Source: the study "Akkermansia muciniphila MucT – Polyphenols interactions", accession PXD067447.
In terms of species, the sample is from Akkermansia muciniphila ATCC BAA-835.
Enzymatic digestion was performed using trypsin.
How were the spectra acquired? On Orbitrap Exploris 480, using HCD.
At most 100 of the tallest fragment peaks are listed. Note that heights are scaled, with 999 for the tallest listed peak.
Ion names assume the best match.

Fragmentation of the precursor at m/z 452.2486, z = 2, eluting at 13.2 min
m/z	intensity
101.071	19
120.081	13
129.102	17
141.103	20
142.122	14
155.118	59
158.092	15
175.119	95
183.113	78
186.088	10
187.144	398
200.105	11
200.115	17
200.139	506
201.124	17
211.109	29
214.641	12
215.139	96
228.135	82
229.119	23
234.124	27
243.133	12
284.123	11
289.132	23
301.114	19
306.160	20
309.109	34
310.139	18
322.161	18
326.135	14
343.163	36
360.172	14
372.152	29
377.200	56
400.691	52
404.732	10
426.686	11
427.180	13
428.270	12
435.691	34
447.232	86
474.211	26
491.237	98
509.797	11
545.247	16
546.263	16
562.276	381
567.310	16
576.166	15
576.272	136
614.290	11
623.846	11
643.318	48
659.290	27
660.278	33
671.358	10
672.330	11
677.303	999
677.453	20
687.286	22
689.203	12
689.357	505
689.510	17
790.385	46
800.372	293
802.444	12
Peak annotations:
175.12,y(1)
447.23,y(4)
576.27,y(5)
689.36,y(6)
802.44,y(7)
215.14,b(2)
158.09,y(1)-NH3
672.33,y(6)-NH3
187.14,a(2)
Call: TILENASR [99%]
Mods: none
Calculated mass: 902.4821 Da
Precursor mass error: +0.6 ppm
Share of listed intensity explained: 28%
Bonds covered: 5 of 7
Protein match: Sun protein (Amuc_0561, B2UP28)
Organism: Akkermansia muciniphila
Observed mass: 902.483 Da
Looks chimeric with: NLDANAMR, 2+, precursor 452.72. Ions: b(2) 228.14, y(2) 306.16, b(3) 343.16, y(4) 491.24, y(5) 562.28, y(6) 677.30, y(7) 790.39